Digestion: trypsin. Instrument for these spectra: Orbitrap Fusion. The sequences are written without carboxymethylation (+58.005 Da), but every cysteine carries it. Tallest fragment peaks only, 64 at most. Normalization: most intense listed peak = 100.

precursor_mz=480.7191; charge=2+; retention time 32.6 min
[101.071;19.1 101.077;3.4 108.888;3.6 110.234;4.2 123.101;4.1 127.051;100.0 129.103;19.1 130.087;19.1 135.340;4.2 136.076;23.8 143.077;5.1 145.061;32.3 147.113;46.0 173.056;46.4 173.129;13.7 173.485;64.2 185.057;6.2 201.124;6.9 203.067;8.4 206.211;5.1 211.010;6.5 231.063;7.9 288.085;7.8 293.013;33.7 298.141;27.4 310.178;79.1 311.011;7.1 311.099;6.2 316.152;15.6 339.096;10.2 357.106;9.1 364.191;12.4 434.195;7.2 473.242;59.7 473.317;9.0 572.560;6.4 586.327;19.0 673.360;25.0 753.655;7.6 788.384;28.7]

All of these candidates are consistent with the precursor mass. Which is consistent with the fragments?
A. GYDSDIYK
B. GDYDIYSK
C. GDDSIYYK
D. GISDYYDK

Best fit: C

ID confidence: 99%
Assignments: [(129.103, "y1-H2O"), (130.087, "y1-NH3"), (136.076, "imm Y"), (145.061, "a2"), (147.113, "y1"), (173.056, "b2"), (173.129, "int SI-CO"), (185.057, "int DS-H2O"), (201.124, "int SI"), (203.067, "int DS"), (231.063, "int DD"), (288.085, "b3"), (298.141, "int DSI-H2O"), (310.178, "y2"), (316.152, "int DSI"), (357.106, "b4-H2O"), (364.191, "int SIY"), (473.242, "y3"), (586.327, "y4"), (673.360, "y5"), (788.384, "y6")]